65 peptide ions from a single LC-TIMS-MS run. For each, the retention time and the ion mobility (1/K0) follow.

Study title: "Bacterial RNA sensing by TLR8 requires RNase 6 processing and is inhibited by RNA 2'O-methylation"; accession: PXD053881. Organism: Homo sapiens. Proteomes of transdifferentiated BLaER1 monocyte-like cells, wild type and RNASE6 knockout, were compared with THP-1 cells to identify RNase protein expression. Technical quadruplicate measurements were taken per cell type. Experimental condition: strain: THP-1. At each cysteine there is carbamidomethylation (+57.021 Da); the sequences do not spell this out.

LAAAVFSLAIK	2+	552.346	73.1	0.874
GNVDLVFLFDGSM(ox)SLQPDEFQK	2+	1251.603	88.9	1.309
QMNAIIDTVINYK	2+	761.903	76.5	1.034
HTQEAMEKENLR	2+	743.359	6.9	1.029
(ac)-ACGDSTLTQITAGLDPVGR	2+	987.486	79.5	1.154
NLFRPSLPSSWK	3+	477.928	60.2	0.773
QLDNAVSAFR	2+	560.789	37.6	0.871
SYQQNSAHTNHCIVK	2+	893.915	6.7	1.115
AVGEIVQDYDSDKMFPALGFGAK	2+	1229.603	80.8	1.370
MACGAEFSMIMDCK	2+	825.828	67.1	1.053
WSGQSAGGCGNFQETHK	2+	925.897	14.9	1.164
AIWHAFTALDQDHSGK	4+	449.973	49.7	0.789
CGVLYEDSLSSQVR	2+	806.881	49.5	1.051
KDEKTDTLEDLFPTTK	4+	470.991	55.1	0.792
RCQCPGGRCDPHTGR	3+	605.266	28.7	0.838
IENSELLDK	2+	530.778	22.0	0.875
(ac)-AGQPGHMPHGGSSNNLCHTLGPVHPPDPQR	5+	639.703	37.6	0.975
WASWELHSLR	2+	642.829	51.5	0.974
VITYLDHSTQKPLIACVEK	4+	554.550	48.4	0.881
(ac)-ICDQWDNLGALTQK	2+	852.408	78.0	1.067
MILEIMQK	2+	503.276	57.1	0.835
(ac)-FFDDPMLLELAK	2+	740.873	95.4	1.007
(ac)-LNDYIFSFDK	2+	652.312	82.8	0.927
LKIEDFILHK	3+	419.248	60.7	0.730
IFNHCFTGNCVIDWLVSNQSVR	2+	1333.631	85.2	1.356
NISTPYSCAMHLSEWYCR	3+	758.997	71.2	0.914
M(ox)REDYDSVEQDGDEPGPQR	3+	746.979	20.2	0.846
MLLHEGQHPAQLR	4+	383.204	16.9	0.765
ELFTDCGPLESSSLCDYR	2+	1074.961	72.6	1.210
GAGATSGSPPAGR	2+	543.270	6.1	0.835
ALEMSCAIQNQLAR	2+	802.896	57.7	1.038
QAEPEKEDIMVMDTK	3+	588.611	34.0	0.850
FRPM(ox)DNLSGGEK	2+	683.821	12.6	0.942
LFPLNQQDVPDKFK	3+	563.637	60.2	0.863
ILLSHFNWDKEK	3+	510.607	44.6	0.798
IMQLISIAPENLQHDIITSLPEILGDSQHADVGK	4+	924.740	92.5	1.047
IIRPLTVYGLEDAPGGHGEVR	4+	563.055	54.9	0.882
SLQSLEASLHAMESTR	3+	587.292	69.8	0.857
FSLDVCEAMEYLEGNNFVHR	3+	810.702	88.8	1.010
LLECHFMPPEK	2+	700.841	38.5	0.986
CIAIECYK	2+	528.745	29.1	0.869
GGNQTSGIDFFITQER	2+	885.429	70.5	1.086
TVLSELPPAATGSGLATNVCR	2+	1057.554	68.2	1.191
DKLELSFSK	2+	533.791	36.2	0.854
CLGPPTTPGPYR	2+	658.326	34.5	0.915
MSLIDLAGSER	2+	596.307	64.8	0.891
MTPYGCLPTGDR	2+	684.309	38.7	0.955
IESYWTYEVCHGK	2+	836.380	44.8	1.098
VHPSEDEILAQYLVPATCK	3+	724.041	71.9	0.891
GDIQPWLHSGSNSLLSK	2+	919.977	59.0	1.138
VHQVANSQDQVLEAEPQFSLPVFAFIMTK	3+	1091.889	92.4	1.062
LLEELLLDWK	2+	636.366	88.4	0.959
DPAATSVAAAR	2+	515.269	12.5	0.861
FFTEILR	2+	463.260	61.8	0.810
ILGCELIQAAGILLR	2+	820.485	92.3	1.064
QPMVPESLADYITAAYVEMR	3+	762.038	93.0	1.041
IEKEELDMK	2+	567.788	13.3	0.913
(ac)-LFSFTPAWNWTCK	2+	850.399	93.9	1.060
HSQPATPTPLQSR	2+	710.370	12.0	0.985
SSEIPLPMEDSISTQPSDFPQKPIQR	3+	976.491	70.9	1.020
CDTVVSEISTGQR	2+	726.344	33.6	0.975
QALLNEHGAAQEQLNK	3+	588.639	22.7	0.838
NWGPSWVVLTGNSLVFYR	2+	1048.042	90.3	1.211
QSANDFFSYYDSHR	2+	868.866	54.7	1.060
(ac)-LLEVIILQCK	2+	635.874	88.7	0.971